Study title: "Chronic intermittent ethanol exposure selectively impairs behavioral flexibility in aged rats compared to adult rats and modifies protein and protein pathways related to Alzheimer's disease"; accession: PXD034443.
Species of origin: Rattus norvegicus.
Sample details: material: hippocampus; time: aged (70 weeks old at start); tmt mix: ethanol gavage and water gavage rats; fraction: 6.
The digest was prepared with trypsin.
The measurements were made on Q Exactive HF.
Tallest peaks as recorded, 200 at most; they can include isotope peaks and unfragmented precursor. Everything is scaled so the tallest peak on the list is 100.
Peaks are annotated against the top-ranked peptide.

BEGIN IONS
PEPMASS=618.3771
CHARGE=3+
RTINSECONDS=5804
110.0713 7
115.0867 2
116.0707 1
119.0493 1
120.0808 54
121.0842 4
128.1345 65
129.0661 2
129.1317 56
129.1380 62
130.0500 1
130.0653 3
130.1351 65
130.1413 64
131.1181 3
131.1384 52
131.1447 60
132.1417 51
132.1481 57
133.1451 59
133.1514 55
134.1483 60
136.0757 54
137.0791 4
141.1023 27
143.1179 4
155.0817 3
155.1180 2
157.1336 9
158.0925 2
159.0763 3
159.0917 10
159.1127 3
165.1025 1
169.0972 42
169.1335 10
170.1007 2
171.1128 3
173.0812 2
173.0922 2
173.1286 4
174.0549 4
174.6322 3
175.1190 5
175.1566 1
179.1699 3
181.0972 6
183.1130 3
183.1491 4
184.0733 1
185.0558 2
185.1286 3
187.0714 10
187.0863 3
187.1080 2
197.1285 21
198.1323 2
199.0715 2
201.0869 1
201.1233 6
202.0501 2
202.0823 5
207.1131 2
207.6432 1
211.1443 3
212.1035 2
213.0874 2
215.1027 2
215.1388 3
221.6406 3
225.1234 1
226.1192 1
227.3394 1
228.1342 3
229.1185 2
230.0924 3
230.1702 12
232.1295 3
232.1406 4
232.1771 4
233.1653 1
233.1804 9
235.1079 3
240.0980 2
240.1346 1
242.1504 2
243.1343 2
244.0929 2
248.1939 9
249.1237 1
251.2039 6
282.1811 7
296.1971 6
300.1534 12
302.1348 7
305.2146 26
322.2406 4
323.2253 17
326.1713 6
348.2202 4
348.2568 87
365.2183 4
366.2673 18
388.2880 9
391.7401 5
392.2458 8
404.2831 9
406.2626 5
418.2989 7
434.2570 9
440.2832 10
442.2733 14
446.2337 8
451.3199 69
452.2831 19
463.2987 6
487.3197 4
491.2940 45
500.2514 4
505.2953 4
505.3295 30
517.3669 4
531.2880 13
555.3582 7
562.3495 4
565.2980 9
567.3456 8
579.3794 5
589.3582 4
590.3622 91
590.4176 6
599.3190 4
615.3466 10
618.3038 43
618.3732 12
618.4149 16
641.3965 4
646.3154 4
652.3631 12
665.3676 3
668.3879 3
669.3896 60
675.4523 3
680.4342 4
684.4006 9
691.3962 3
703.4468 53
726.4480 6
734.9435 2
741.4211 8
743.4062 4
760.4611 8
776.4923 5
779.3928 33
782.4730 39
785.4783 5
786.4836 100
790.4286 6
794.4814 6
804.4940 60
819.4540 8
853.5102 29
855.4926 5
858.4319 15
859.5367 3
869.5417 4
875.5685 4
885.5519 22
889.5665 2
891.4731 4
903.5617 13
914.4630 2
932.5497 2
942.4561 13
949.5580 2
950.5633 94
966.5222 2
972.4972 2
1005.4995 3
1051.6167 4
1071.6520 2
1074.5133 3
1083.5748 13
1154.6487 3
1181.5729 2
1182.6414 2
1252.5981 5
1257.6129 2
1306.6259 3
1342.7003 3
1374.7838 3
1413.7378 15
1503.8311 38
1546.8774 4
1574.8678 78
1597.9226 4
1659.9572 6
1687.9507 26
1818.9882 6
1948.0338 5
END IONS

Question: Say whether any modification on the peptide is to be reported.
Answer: Affirmative: a TMTpro tag on the N-terminus, dioxidation on W9 and a TMTpro tag on K10.

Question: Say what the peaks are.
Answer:
| m/z | ion |
|---|---|
| 451.3199 | y1 +K(tmtpro) |
| 669.3896 | y2 +W(diox) |
| 782.4730 | y3 +I |
| 391.7401 | y3(2+) |
| 853.5102 | y4 +A |
| 950.5633 | y5 +P |
| 491.2940 | b1 +(tmtpro)-W |
| 590.3622 | b2 +V |
| 703.4468 | b3 +I |
| 804.4940 | b4 +T |
| 903.5617 | b5 +V |
| 1071.6520 | b7 +PA |
| 652.3631 | y2-NH3 |
| 786.4836 | b4-H2O |
| 885.5519 | b5-H2O |
| 463.2987 | a1 |
| 675.4523 | a3 |
| 875.5685 | a5 |
| 618.3732 | precursor(3+) |
| 141.1023 | internal PA-CO |
| 157.1336 | internal AI-CO |
| 169.0972 | internal PA |
| 169.1335 | internal VP-CO |
| 173.1286 | internal TV-CO |
| 183.1130 | internal TV-H2O |
| 185.1286 | internal AI |
| 197.1285 | internal VP |
| 201.1233 | internal TV |
| 215.1388 | internal IT |
| 282.1811 | internal PAI |
| 500.2514 | internal PAIW(diox) |
| 159.0917 | imm(W) |
| 305.2146 | intact tag |
| 128.1345 | reporter |
| 129.1317 | reporter |
| 129.1380 | reporter |
| 130.1351 | reporter |
| 130.1413 | reporter |
| 131.1384 | reporter |
| 131.1447 | reporter |
| 132.1417 | reporter |
| 132.1481 | reporter |
| 133.1451 | reporter |
| 133.1514 | reporter |
| 134.1483 | reporter |
| 170.1007 | internal PA iso1 |
| 198.1323 | internal VP iso1 |

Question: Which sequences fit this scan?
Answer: (tmtpro)-WVITVPAIW(diox)K(tmtpro)
Chance of being right: 0.90

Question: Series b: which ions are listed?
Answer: b1, b2, b3, b4, b5 and b7.